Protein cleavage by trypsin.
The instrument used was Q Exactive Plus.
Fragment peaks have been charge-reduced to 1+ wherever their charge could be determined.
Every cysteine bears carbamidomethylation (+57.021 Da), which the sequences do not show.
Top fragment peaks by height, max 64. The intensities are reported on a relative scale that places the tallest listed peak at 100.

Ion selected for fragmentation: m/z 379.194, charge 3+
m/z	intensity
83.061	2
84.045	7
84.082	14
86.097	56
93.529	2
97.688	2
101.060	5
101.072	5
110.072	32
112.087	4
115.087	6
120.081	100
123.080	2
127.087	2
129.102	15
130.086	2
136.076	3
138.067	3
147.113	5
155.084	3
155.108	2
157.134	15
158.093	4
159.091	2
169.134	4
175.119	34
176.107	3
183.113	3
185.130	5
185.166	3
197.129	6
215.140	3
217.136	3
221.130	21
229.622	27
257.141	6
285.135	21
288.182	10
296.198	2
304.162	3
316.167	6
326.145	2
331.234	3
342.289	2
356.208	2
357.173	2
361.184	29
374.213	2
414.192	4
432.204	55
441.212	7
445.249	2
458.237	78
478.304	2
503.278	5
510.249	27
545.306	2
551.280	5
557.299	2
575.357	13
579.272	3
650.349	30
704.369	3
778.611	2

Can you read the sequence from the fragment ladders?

A precursor at m/z 379.194 with charge 3+ means a neutral mass of 1134.560 Da.

y series (read from the C-terminus; start 19.018, water plus a proton):
y1 175.119: +156.101 = R
y2 304.162: +129.043 = E
y3 361.184: +57.022 = G
y4 458.237: +97.053 = P
y5 557.299: +99.062 = V
y6 704.369: +147.070 = F
Beyond the last y ion, up to the whole peptide (MH+): 431.20 = a stretch that the mass alone does not identify

b ladder from the N-terminus, baseline proton = 1.007:
b 432.204: +431.197 = a stretch that the mass alone does not identify
b 579.272: +147.068 = F

From these steps alone: <431.197>FVPGER.

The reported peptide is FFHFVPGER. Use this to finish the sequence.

FFH weighs 431.196, for the gap of 431.197.
Total: 1134.561 Da calculated, 1134.560 Da from the precursor.

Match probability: 0.99
Peaks accounted for:
- Imm-E-18, 84.05
- Imm-H, 110.07
- Imm-R-17, 112.09
- Imm-F, 120.08
- internal-PG-28, 127.09
- internal-PG, 155.08
- y1-17, 158.09
- internal-VP-28, 169.13
- y1, 175.12
- internal-VP, 197.13
- y4^2, 229.62
- internal-FH-28, 257.14
- internal-FH, 285.14
- y2, 304.16
- y3, 361.18
- b3-18, 414.19
- b3, 432.20
- y4-17, 441.21
- y4, 458.24
- a4, 551.28
- y5, 557.30
- b4, 579.27
- y6, 704.37